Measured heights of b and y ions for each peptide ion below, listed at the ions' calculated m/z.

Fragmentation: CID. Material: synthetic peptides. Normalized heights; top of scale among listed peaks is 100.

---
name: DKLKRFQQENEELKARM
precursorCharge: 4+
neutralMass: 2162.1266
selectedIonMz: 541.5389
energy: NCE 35
masses: [244.129,253.149,309.691,357.213,374.213,377.197,429.898,472.913,485.308,495.755,505.292,515.927,522.801,560.277,587.322,602.981,618.376,624.306,641.409,644.344,672.032,708.865,747.418,761.870,773.386,829.928]
heights: [3,2,18,3,6,16,1,1,1,3,18,2,3,8,2,30,8,2,100,6,3,18,3,2,34,6]
ann: ["b2","y4^2","y5^2","b3","y6^2","y3","b10^3","b11^3","b4","y8^2","y4","b12^3","b8^2","y9^2","b9^2","y14^3","y5","y10^2","b5","b10^2","b16^3","b11^2","y6","y12^2","b12^2","b13^2"]

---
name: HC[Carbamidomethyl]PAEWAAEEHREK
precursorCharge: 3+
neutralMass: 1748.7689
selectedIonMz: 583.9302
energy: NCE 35
masses: [276.155,285.161,298.097,349.683,391.158,414.204,426.677,432.257,449.723,462.195,485.241,569.315,578.281,595.229,642.802,659.767,698.358,726.847,737.818,781.309,802.339,806.862,827.401,852.346,898.438,923.383,969.475,1052.425,1181.468]
heights: [1,3,19,1,1,2,2,3,3,1,2,6,19,3,2,2,3,100,2,3,4,47,4,3,4,2,1,2,2]
ann: ["y2","y4^2","b2","y5^2","b6^2","y6^2","b7^2","y3","y7^2","b8^2","y8^2","y4","y9^2","b5","y10^2","b11^2","y5","y12^2","b12^2","b6","b13^2","y13^2","y6","b7","y7","b8","y8","b9","b10"]

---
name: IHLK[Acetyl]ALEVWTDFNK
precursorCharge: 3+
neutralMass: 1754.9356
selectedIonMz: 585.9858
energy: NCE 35
masses: [261.156,303.192,359.734,405.693,408.224,424.255,455.227,473.790,519.748,523.251,534.340,566.829,576.290,605.377,617.353,624.299,674.867,718.461,748.401,805.422,810.378,821.933,847.504,909.446,946.572,1038.489]
heights: [2,2,9,31,6,38,26,100,7,25,10,70,2,9,32,54,10,13,8,24,75,1,49,16,31,4]
ann: ["y2","b5^2","b6^2","y6^2","y3","b7^2","y7^2","b8^2","y8^2","y4","b4","b9^2","y9^2","b5","b10^2","y5","b11^2","b6","b12^2","b13^2","y6","y13^2","b7","y7","b8","y8"]

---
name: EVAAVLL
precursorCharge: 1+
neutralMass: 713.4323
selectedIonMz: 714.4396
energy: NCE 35
masses: [229.118,300.155,344.254,371.193,415.292,470.261,486.329,583.345]
heights: [1,3,1,18,2,58,18,100]
ann: ["b2","b3","y3","b4","y4","b5","y5","b6"]

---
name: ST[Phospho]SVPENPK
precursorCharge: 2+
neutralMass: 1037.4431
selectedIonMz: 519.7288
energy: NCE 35
masses: [244.166,269.053,292.656,358.208,455.154,487.251,584.304,681.249,683.372,770.404,795.292]
heights: [3,3,1,3,34,4,100,1,4,7,2]
ann: ["y2","b2","y5^2","y3","b4","y4","y5","b6","y6","y7","b7"]

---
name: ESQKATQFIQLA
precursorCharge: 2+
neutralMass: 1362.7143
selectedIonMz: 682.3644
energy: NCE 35
masses: [203.139,331.198,444.282,460.727,473.235,517.269,544.273,574.327,581.299,591.350,617.843,637.841,645.320,719.409,773.379,820.456,891.493,920.447,1019.588,1033.531,1161.590]
heights: [2,13,4,2,3,7,5,6,38,100,3,46,7,5,14,4,2,8,1,33,13]
ann: ["y2","y3","y4","b8^2","b4","b9^2","b5","y10^2","b10^2","y5","y11^2","b11^2","b6","y6","b7","y7","y8","b8","y9","b9","b10"]

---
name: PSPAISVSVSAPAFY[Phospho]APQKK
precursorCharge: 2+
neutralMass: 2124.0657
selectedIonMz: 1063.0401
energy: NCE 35
masses: [353.182,466.266,500.319,553.298,571.356,652.366,693.844,739.398,786.895,814.386,830.411,838.467,886.953,922.471,925.499,961.454,970.998,989.987,996.536,1014.514,1032.491,1093.589,1129.544,1164.626,1200.581,1287.613,1311.694,1386.682,1473.714,1554.724,1572.782,1625.761,1659.814,1772.898]
heights: [4,11,15,6,8,6,2,6,1,9,5,7,6,17,7,14,44,4,19,86,8,1,100,4,23,54,4,15,34,5,7,12,23,2]
ann: ["b4","b5","y4","b6","y5","b7","y12^2","b8","y14^2","y6","y15^2","b9","y16^2","y17^2","b10","y7","y18^2","b19^2","b11","y19^2","y8","b12","y9","b13","y10","y11","b14","y12","y13","b15","y14","b16","y15","y16"]

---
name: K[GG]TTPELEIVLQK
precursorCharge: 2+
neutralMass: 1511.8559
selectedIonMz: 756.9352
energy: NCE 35
masses: [275.171,344.193,365.229,388.255,445.241,487.324,513.777,534.819,563.311,585.342,600.408,619.853,671.336,683.882,729.451,784.420,842.535,913.463,971.577,1026.547,1068.630,1125.615,1169.678,1238.699,1270.725,1366.758]
heights: [3,15,3,11,26,12,4,2,3,3,10,1,4,2,10,4,7,6,2,10,100,16,56,9,6,5]
ann: ["y2","b2","y6^2","y3","b3","y4","b8^2","y9^2","b9^2","y10^2","y5","b10^2","b5","b11^2","y6","b6","y7","b7","y8","b8","y9","b9","y10","b10","y11","b11"]